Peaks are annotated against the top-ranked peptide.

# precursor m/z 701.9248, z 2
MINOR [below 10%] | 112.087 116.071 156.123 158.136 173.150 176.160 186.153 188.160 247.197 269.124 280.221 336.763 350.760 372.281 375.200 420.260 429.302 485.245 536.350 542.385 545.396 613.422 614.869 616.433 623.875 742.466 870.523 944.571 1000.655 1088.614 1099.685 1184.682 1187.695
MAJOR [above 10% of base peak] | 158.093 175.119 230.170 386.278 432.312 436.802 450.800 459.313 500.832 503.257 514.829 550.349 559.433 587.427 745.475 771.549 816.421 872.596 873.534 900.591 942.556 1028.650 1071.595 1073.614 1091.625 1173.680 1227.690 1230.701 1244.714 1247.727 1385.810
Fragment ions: {"112.087": "imm R-NH3", "158.093": "y1-NH3", "175.119": "y1", "230.170": "cleaved tag", "375.200": "y3", "450.800": "b4++", "485.245": "y4-H2O", "503.257": "y4", "514.829": "b5++", "614.869": "b7++", "771.549": "b3", "872.596": "a4", "900.591": "b4", "1000.655": "a5", "1028.650": "b5"}
Possible peptides:
1. (tmt)-LK(tmt)AEQEAR: 0.45
2. (tmt)-K(tmt)LAEQEAR: 0.30
The peaks leave doubt about the order of one residue pair.
Neutral mass: 1401.835 Da

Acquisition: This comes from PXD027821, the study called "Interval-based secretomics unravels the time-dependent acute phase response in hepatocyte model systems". The biological source of the sample is Homo sapiens. Experimental condition: material: secretome (cell culture supernatant). Enzyme used for proteolysis: trypsin. Analysis was carried out on Q Exactive.